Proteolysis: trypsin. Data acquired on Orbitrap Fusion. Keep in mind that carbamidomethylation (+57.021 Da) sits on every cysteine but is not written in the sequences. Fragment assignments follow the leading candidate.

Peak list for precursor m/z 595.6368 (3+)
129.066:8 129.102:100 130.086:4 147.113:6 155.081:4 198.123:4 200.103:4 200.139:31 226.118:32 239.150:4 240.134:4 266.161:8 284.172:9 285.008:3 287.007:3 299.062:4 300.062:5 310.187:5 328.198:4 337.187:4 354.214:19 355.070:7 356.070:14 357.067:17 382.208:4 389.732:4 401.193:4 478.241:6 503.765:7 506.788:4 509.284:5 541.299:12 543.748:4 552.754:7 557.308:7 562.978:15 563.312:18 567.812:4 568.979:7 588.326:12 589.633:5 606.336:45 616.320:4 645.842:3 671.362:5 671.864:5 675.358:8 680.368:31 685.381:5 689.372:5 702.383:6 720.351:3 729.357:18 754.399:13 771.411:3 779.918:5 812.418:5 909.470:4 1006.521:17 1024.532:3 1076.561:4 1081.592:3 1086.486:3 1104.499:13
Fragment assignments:
- 129.066: b2
- 129.102: y1-H2O
- 130.086: y1-NH3
- 147.113: y1
- 198.123: int. PQ-CO
- 200.103: b3
- 200.139: int. AK
- 226.118: int. PQ
- 266.161: y2-H2O
- 284.172: y2
- 310.187: b4-H2O
- 328.198: b4
- 354.214: int. KPQ
- 389.732: b8^2
- 503.765: y9-H3PO4^2
- 506.788: b10^2
- 509.284: y4
- 541.299: b11-H3PO4^2
- 543.748: y9-H2O^2
- 552.754: y9^2
- 562.978: p-H3PO4^3
- 563.312: p-H3PO4^3+i
- 567.812: y10-H3PO4^2
- 589.633: p-H2O^3
- 606.336: y5
- 675.358: y6-H3PO4
- 680.368: y12-H3PO4^2
- 685.381: int. PQKPPH
- 702.383: b14-H3PO4^2
- 720.351: y12-H2O^2
- 729.357: y12^2
- 812.418: y7-H3PO4
- 909.470: y8-H3PO4
- 1006.521: y9-H3PO4
- 1081.592: b11-H3PO4
- 1086.486: y9-H2O
- 1104.499: y9
Best match: GAAKPQKPPHS(+79.97)PPQHK
Confidence: very strong
Modifications: phosphorylation on S11
Formula: C76H122N25O23P
Error: +0.2 ppm
Explained intensity: 75%
Bonds covered: 10 of 15
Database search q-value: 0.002
Precursor neutral mass: 1783.889 Da
Residues whose order the peaks leave open: G1-A2, P5-K7, P9-H10, P13-Q14